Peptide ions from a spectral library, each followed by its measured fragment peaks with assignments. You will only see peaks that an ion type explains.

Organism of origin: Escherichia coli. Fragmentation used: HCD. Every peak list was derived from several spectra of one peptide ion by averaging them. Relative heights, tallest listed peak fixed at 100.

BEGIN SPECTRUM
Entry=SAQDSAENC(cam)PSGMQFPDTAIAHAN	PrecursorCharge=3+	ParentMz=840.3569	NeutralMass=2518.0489
Mass  Relative (%)  Annotation
909.443  100.0  y9
341.156  42.9  y3
120.081  35.8  imm. F
412.194  29.7  y4
455.226  26.0  y9^2
1056.516  22.6  y10
501.212  21.5  int PSGMQ
697.364  18.5  y7
525.280  17.3  y5
963.344  15.6  b9
812.391  15.5  y8
159.077  11.8  b2
892.418  11.3  y9-NH3
596.316  10.7  y6
1167.547  10.6  y11-NH3
314.135  10.0  int PDT
385.173  9.6  int PDTA
528.760  9.1  y10^2
778.864  8.9  y15^2
287.135  8.8  b3
280.139  8.7  int AHA
133.061  8.7  y1
446.218  8.6  y9-H2O^2
END SPECTRUM
ID confidence: confident